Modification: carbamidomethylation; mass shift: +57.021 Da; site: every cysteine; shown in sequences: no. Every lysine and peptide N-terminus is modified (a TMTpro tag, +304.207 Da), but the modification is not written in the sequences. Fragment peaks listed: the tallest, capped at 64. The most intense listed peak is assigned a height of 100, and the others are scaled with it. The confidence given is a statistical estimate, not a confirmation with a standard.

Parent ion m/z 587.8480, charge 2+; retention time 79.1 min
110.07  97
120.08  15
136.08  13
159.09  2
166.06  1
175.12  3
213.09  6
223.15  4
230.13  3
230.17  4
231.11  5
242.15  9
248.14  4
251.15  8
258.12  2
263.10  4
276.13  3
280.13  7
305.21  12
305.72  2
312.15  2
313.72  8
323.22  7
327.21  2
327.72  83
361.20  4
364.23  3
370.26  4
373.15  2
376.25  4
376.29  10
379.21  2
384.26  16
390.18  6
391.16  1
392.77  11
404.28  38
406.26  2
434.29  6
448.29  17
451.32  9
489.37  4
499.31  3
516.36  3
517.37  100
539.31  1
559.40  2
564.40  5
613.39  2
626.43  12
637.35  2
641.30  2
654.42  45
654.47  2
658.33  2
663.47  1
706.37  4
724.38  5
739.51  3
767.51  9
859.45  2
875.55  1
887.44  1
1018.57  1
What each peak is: 280.13 = y2 | 658.33 = y5 | 404.28 = b1 | 517.37 = b2 | 654.42 = b3 | 767.51 = b4 | 384.26 = b4++ | 448.29 = b5++ | 263.10 = y2-NH3 | 390.18 = y3-H2O | 391.16 = y3-NH3 | 641.30 = y5-NH3 | 376.29 = a1 | 489.37 = a2 | 626.43 = a3 | 739.51 = a4 | 223.15 = int(IH-CO) | 242.15 = int(LQ) | 248.14 = int(QF-CO) | 251.15 = int(IH) | 276.13 = int(QF) | 364.23 = int(IHL) | 379.21 = int(HLQ) | 110.07 = Imm-H | 120.08 = Imm-F | 305.21 = tag ion
Proposed peptides:
  VIHLQFN - fairly high, 90%
Modifications: only the fixed ones
Share of listed intensity explained: 66%
Backbone bonds with an ion: 5 of 6
Taxon: Homo sapiens

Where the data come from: The material is from Homo sapiens. Peptides were produced with trypsin as the protease. MS/MS on Orbitrap Exploris 480, fragmentation by HCD.